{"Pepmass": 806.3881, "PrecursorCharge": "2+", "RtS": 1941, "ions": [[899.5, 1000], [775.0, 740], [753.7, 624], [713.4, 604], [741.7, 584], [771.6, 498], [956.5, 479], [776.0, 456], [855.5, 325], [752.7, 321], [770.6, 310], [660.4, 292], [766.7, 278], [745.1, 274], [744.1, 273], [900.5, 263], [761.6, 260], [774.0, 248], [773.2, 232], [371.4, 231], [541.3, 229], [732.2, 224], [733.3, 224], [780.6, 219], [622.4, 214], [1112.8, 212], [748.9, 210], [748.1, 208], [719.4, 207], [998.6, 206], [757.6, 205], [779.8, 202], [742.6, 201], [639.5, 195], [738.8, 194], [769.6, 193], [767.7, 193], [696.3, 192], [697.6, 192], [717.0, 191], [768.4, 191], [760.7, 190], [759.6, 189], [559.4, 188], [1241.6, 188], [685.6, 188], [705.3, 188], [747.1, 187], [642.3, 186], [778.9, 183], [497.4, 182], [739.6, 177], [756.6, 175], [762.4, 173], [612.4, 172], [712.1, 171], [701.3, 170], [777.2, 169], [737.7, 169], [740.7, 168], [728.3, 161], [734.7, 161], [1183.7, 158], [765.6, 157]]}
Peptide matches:
  [+57.0215]-GNEAANVTGPSGEPVR (prob. 0.25)
  GNE[+57.0215]AANVTGPSGEPVR (prob. 0.15)
  other (prob. 0.60)
The fragments leave the site open.
Measured neutral mass: 1610.762 Da
Ions assigned (top candidate): 899.5 y9, 713.4 b7, 741.7 y7, 900.5 y9+i, 371.4 y3, 1112.8 y11 or b12, 998.6 y10, 742.6 y7+i, 696.3 b7-NH3, 1241.6 b13, 1183.7 y12

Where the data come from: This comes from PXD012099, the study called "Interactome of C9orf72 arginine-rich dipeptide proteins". Species sampled: Drosophila melanogaster. The sample: material: brain (adult neurons); genotype: elavGS-driven polyPR (90-100 repeats) with GSTAP tag; treatment: bait: polyPR; extract: tandem affinity purification (GSTAP). The protease used was trypsin. Instrument and fragmentation method: LTQ Orbitrap Velos, CID. Fragment masses are of low resolution, good to about 0.5 m/z.